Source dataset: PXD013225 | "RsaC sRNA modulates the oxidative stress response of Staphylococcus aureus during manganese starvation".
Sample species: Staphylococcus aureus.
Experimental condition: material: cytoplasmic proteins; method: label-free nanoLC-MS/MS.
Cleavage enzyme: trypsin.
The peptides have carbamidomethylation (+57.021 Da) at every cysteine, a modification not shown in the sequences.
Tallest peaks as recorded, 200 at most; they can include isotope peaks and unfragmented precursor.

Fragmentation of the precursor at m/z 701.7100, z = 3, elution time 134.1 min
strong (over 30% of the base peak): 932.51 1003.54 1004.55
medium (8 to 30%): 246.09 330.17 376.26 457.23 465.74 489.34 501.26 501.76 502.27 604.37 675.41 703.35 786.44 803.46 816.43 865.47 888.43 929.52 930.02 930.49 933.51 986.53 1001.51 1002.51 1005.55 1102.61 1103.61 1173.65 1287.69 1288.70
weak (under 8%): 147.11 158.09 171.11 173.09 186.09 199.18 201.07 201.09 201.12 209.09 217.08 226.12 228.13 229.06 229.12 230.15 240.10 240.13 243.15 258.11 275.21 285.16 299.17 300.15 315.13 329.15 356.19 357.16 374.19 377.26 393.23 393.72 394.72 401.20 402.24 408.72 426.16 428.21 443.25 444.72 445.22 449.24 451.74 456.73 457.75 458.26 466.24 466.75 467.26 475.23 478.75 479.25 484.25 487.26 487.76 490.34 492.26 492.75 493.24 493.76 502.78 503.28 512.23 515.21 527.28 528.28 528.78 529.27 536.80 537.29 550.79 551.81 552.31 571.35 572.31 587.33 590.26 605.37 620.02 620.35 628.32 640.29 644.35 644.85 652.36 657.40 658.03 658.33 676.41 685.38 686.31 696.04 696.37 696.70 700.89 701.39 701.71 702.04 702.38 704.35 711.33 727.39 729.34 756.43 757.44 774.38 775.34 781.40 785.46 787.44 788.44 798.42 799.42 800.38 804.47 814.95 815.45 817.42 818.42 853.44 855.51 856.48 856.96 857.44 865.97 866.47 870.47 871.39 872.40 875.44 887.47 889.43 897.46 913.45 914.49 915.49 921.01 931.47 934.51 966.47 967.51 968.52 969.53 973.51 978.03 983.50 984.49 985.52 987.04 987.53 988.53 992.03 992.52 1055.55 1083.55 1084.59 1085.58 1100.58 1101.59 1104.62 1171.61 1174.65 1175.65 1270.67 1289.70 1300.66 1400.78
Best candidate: MNKTDLINAVAEQADLTKK (prob. 99%)
Modified residues: none; Elemental formula: C89H155N25O31S; Theoretical neutral mass: 2102.1042 Da; Mass error: +1.9 ppm; Explained intensity: 79%; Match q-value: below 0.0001; Protein match: DNA-binding protein HU (hup, Q99U17); Protein's organism: Staphylococcus aureus; Observed mass: 2102.108 Da; Order taken from the database: none
Assignments:
147.11  y1
158.09  internal NA-CO
171.11  internal AV
173.09  internal AE-CO
186.09  internal NA
201.09  internal AE
217.08  internal TD
228.13  internal IN
229.06  b2-NH3
229.12  b4-H2O++
230.15  internal KT
240.10  internal EQ-H2O
243.15  internal NK
246.09  b2
258.11  internal EQ
275.21  y2
285.16  internal NAV
299.17  internal INA
300.15  internal VAE
315.13  internal QAD
329.15  internal AEQ
330.17  internal TDL
357.16  b3-NH3
374.19  b3
376.26  y3
377.26  y3 M+1
393.23  y7-H2O++
393.72  y7-NH3++
401.20  internal ADLT
402.24  y7++
408.72  b7++
428.21  internal VAEQ
443.25  internal TDLI
456.73  b8-H2O++
457.23  b4-H2O
457.75  y8-H2O++
458.26  internal KTDL
465.74  b8++
466.24  b8++ M+1
466.75  y8++
475.23  b4
489.34  y4
490.34  y4 M+1
492.26  b9-H2O++
492.75  b9-NH3++
493.24  b9-NH3++ M+1
493.76  y9-NH3++
501.26  b9++
501.76  b9++ M+1
502.27  y9++
502.78  y9++ M+1
503.28  y9++ M+2
550.79  b10++
551.81  y10++
552.31  y10++ M+1
587.33  y11++
590.26  b5
604.37  y5
605.37  y5 M+1
620.02  y17+++
620.35  y17+++ M+1
644.35  y12++
644.85  y12++ M+1
657.40  y6-H2O
658.03  y18+++
675.41  y6
676.41  y6 M+1
696.04  parent-NH3+++
696.37  parent-NH3+++ M+1
696.70  parent-NH3+++ M+2
701.71  parent+++
702.04  parent+++ M+1
702.38  parent+++ M+2
703.35  b6
704.35  b6 M+1
785.46  y7-H2O
786.44  y7-NH3
787.44  y7-NH3 M+1
788.44  a7
798.42  b7-H2O
803.46  y7
804.47  y7 M+1
814.95  y15++
815.45  y15++ M+1
816.43  b7
856.96  y16-NH3++
865.47  y16++
865.97  y16++ M+1
866.47  y16++ M+2
913.45  b8-NH3
914.49  y8-H2O
915.49  y8-H2O M+1
921.01  y17-NH3++
929.52  y17++
930.02  y17++ M+1
932.51  y8
933.51  y8 M+1
934.51  y8 M+2
973.51  a9
978.03  y18-NH3++
983.50  b9-H2O
984.49  b9-NH3
1001.51  b9
1002.51  b9 M+1
1003.54  y9
1004.55  y9 M+1
1005.55  y9 M+2
1083.55  b10-NH3
1100.58  b10
1101.59  b10 M+1
1102.61  y10
1103.61  y10 M+1
1104.62  y10 M+2
1171.61  b11
1173.65  y11
1174.65  y11 M+1
1175.65  y11 M+2
1270.67  y12-NH3
1287.69  y12
1288.70  y12 M+1
1289.70  y12 M+2
1300.66  b12
1400.78  y13